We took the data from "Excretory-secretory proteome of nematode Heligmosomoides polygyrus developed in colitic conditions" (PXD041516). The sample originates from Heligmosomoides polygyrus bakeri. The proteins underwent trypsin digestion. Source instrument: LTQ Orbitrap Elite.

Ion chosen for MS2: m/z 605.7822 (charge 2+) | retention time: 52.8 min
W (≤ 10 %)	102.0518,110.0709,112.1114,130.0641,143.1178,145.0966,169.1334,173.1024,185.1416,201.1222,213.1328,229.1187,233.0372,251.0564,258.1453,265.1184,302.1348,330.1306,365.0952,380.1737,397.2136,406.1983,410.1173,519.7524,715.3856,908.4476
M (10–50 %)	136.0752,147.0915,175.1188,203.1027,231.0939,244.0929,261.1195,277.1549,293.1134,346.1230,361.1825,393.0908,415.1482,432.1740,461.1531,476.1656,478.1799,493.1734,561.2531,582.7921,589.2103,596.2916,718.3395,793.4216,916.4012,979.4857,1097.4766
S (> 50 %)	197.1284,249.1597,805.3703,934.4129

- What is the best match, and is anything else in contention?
  IYESLEDGER (firm)

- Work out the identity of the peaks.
  175.1188 → y1
361.1825 → y3
718.3395 → y6
805.3703 → y7
934.4129 → y8
1097.4766 → y9
277.1549 → b2
406.1983 → b3
916.4012 → y8-H2O
249.1597 → a2
201.1222 → internal SL
265.1184 → internal YE-CO
293.1134 → internal YE
136.0752 → Y immonium

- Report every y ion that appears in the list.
  y1, y3, y6, y7, y8 and y9.